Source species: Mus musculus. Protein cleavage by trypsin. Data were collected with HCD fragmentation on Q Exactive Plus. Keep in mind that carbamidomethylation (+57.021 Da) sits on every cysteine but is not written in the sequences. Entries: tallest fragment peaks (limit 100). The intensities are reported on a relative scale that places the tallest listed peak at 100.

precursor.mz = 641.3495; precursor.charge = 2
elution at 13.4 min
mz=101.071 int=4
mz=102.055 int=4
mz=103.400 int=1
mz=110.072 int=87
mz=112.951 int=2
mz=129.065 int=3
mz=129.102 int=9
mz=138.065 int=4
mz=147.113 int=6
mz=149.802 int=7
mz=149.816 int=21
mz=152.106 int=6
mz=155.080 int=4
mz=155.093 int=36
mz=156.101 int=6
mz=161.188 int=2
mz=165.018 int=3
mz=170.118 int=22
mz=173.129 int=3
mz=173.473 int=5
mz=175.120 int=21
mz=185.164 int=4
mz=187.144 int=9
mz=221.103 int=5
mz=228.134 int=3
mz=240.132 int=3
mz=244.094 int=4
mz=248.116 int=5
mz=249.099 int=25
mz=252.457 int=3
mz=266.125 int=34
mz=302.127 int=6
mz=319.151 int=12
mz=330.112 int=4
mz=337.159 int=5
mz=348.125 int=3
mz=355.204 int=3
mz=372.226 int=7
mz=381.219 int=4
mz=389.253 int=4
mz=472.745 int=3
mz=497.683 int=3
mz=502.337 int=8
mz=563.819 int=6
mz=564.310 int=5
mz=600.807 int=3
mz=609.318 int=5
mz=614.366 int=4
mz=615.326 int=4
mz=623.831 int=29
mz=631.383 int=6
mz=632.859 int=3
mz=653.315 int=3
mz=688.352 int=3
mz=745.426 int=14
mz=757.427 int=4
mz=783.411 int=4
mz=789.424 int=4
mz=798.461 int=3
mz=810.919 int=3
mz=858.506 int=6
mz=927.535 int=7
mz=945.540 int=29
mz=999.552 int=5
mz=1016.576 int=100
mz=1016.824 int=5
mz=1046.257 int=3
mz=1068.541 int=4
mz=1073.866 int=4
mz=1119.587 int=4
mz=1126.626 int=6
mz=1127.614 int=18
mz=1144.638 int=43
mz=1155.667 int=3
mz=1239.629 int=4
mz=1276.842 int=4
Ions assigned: 1016.576 [y8], 110.072 [Imm-H], 1144.638 [y9], 266.125 [b2], 945.540 [y7], 249.099 [b2-NH3], 175.120 [y1], 1127.614 [y9-NH3], 745.426 [y5], 319.151 [b3-H2O], 502.337 [y3], 372.226 [y2-NH3], 927.535 [y7-H2O], 858.506 [y6], 563.819 [y9-H2O^2], 631.383 [y4], 1126.626 [y9-H2O], 564.310 [y9-NH3^2], 248.116 [b2-H2O], 337.159 [b3], 999.552 [y8-NH3], 102.055 [Imm-E], 244.094 [internal-NE], 101.071 [Imm-Q], 389.253 [y2], 228.134 [internal-IN]
Peptide: HQASINELK(hib)R [0.90]
PTMs: hydroxyisobutyrylation on K9
Elemental formula: C54H92N18O18
Calculated monoisotopic mass: 1280.6837 Da
Precursor error: +0.6 ppm
Bonds covered: 9 of 9
Taxon: Mus musculus
Order taken from the database: none